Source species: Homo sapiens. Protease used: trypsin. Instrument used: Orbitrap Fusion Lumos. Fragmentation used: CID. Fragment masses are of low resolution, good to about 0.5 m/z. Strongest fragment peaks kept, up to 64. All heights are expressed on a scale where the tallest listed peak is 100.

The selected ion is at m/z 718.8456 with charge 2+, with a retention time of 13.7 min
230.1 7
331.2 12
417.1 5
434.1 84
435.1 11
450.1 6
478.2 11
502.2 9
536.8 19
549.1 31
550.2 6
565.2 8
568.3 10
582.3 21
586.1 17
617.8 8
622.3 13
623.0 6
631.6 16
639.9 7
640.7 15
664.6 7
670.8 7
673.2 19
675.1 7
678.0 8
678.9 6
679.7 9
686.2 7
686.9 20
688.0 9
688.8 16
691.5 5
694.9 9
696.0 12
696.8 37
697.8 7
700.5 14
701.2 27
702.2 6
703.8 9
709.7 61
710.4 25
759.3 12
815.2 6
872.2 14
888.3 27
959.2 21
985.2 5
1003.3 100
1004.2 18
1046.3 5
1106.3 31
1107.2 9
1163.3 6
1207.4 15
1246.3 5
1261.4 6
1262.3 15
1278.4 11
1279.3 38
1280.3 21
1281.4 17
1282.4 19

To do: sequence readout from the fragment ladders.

The neutral mass of the precursor (m/z 718.8456, 2+) is 1435.677 Da.

In the y series, reading runs from the C-terminus and begins at water plus a proton (19.018):
y 434.1: +415.1 = residues not identified by this step
y 549.1: +115.0 = D
y 678.0: +128.9 = E
y 815.2: +137.2 = H
y 872.2: +57.0 = G
y 959.2: +87.0 = S
y 1106.3: +147.1 = F
Interval from the last y ion to the full peptide (MH+): 330.4 = T with the terminal +229.16

The b ladder begins at 1.007 (a proton) and is read from the N-terminus:
b1 331.2: +330.2 = T with the terminal +229.16
b2 478.2: +147.0 = F
b3 565.2: +87.0 = S
b4 622.3: +57.1 = G
b5 759.3: +137.0 = H
b6 888.3: +129.0 = E
b7 1003.3: +115.0 = D
b8 1163.3: +160.0 = C(+57.02)
b9 1262.3: +99.0 = V
End of the b ladder to MH+ - H2O: 156.4 = R

Calculated mass 1435.672 Da; matched peptide (tmt)-TFSGHEDC(cam)VR.

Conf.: 0.99
Identified fragments:
y3 +C(cam)VR: 434.1
y4 +D: 549.1
y5 +E: 678.0
y6 +H: 815.2
y7 +G: 872.2
y8 +S: 959.2
y9 +F: 1106.3
b1 +(tmt)-T: 331.2
b2 +F: 478.2
b3 +S: 565.2
b4 +G: 622.3
b5 +H: 759.3
b6 +E: 888.3
b7 +D: 1003.3
b7++: 502.2
b8 +C(cam): 1163.3
b8++: 582.3
b9 +V: 1262.3
b9++: 631.6
y3-NH3: 417.1
b7-H2O: 985.2
a2: 450.1
parent-H2O++: 709.7
y3 13C: 435.1
y4 13C: 550.2
b7 13C: 1004.2
y9 13C: 1107.2